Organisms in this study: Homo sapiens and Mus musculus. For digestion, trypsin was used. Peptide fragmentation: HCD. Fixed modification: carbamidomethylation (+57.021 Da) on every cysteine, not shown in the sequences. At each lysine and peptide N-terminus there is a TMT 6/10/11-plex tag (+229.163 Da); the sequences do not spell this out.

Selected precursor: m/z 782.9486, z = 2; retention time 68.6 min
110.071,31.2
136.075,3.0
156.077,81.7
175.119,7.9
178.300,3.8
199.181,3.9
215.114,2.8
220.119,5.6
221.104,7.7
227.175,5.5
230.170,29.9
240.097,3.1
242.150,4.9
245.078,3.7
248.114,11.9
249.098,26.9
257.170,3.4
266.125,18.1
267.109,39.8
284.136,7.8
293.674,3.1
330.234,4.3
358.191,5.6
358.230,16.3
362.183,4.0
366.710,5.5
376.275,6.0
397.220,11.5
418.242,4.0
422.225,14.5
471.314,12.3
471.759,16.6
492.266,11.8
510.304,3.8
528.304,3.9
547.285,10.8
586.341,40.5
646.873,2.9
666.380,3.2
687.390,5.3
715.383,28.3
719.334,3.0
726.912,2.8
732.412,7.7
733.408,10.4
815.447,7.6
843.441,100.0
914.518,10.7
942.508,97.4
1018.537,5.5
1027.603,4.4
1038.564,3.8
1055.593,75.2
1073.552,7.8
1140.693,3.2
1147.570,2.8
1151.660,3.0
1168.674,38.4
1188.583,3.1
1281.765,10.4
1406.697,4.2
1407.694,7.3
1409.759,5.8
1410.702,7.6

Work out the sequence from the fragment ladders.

The precursor is at m/z 782.9486, its charge is 2+, and its neutral mass is 1563.883 Da.

y series from the C-terminal end, starting value H2O + H+ (19.018):
y1 156.077: +137.059 = H
y2 284.136: +128.059 = Q
y3 397.220: +113.084 = L/I
y4 510.304: +113.084 = L/I
From the last y ion to the intact peptide (MH+): 1054.59 = residues left unassigned

b series | from N-terminus | start H+ (1.007):
b1 358.230: +357.223 = Q with the terminal +229.16
b2 471.314: +113.084 = L/I
b3 586.341: +115.027 = D
b4 715.383: +129.042 = E
b5 843.441: +128.058 = Q
b6 942.508: +99.067 = V
b7 1055.593: +113.085 = L/I
b8 1168.674: +113.081 = L/I
b9 1281.765: +113.091 = L/I
The last b ion falls 265.11 short of MH+ minus water, which corresponds to maybe H + Q; order not shown

The spectrum matches QLDEQVLLLQH, whose calculated mass is 1563.882 Da. The masses do not tell L from I, so that choice is not read from the ladders.

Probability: 0.99
Fragment ions:
843.441 → b5
942.508 → b6
156.077 → y1
1055.593 → b7
586.341 → b3
267.109 → y2-NH3
1168.674 → b8
110.071 → immonium H
230.170 → cleaved tag
715.383 → b4
266.125 → y2-H2O
358.230 → b1
471.314 → b2
397.220 → y3
914.518 → a6
1281.765 → b9
284.136 → y2
815.447 → a5
227.175 → LL internal
687.390 → a4
242.150 → LQ internal
1027.603 → a7
330.234 → a1
199.181 → LL-CO internal
510.304 → y4
1038.564 → b7-NH3
245.078 → DE internal
1151.660 → b8-NH3